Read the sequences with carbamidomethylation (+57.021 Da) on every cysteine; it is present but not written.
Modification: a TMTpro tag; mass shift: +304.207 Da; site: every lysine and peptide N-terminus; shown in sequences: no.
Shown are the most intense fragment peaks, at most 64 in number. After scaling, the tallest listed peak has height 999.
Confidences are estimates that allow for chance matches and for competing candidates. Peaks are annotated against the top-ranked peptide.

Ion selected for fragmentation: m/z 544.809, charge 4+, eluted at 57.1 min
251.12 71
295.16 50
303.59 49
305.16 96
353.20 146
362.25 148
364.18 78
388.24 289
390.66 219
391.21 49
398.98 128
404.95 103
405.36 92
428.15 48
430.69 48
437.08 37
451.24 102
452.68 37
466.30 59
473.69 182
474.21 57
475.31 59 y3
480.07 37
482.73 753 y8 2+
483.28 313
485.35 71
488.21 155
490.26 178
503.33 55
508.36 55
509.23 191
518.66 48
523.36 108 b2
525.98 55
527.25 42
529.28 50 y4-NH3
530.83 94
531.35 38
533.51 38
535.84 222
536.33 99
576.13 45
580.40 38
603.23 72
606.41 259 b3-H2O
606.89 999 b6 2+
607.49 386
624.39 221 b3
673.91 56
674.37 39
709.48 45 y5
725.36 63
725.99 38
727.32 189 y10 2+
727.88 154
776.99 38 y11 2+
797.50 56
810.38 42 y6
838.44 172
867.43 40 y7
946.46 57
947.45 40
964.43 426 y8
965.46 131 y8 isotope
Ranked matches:
  AFTVGKPGTYAHYR, 99%
Formula: C89[13C]14H156N22[15N]4O25
Cleavages seen: 8 of 13
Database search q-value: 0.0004
Source protein: Alpha-1,2-mannosidase (KY5_6162c, A0A291QH95)
Protein's organism: Streptomyces formicae
Observed mass: 2175.207 Da
Order not shown by the fragments: A1-F2, G5-K6, Y10-A11, H12-R14

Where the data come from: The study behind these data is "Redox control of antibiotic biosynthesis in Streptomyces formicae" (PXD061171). Material from Streptomyces formicae was analysed. Experimental condition: material: whole-cell biomass; medium: SFM agar; time: 5 days growth. Digestion protease: trypsin. Instrument: Orbitrap Eclipse (fragmentation by CID). Fragment m/z values are accurate only to about 0.5.